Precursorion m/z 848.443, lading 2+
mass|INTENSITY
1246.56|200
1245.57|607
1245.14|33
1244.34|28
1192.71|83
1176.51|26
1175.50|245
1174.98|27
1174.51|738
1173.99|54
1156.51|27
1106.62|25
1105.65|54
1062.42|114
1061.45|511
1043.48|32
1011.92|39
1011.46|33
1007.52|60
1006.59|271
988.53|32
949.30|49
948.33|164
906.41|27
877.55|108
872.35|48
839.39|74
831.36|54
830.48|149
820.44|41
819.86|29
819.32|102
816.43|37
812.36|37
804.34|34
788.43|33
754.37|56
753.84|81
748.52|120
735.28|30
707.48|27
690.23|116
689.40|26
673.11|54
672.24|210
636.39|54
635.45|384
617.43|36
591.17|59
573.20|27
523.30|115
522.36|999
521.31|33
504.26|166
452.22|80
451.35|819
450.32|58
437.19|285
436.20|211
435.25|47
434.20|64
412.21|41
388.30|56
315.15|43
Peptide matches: {"[Acetyl]-M[Oxidation]EGQSVEELLAK[TMTpro]": 0.99}
Molecular formula: C66[13C]7H123N15[15N]2O26S
Theoretical neutral mass: 1694.8721 Da
Intensity explained: 76%
Backbone bonds with an ion: 10 of 11
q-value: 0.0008
Protein: Ribosome biogenesis regulatory protein homolog (RRS1, Q15050)
Location: 1-12
Taxon: Homo sapiens
Order taken from the database: G3-Q4
Interpreted peaks:
- 434.20: y1-NH3
- 451.35: y1
- 452.22: y1 isotope
- 522.36: y2
- 523.30: y2 isotope
- 573.20: b5-H2O
- 591.17: b5
- 617.43: y3-H2O
- 635.45: y3
- 636.39: y3 isotope
- 672.24: b6-H2O
- 673.11: b6-H2O isotope
- 689.40: y10++
- 690.23: b6
- 748.52: y4
- 753.84: y11++
- 819.32: b7
- 839.39: p-H2O++
- 877.55: y5
- 948.33: b8
- 949.30: b8 isotope
- 988.53: y6-H2O
- 1006.59: y6
- 1007.52: y6 isotope
- 1043.48: b9-H2O
- 1061.45: b9
- 1062.42: b9 isotope
- 1105.65: y7
- 1106.62: y7 isotope
- 1156.51: b10-H2O
- 1174.51: b10
- 1192.71: y8
- 1245.57: b11
- 1246.56: b11 isotope

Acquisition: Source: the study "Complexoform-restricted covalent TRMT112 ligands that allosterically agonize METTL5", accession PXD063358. Sample from Homo sapiens. Sample conditions: strain: Ramos; material: cells; extract: streptavidin enrichment of probe-labelled proteins (protein-directed ABPP); method: TMT multiplex, MS3, Orbitrap; multiplexed conditions: DMSO or competitors FWG-1A, FWG-1B, FWG-2A, FWG-2B (50 µM, 3 h) followed by alkyne probes FWG-3A, FWG-3B, FWG-4A, FWG-4B (10 µM, 1 h); fraction: 04. The protein sample was treated with trypsin for digestion. The method of fragmentation was CID. Fragments were measured at unit resolution, so match them within 0.5 m/z.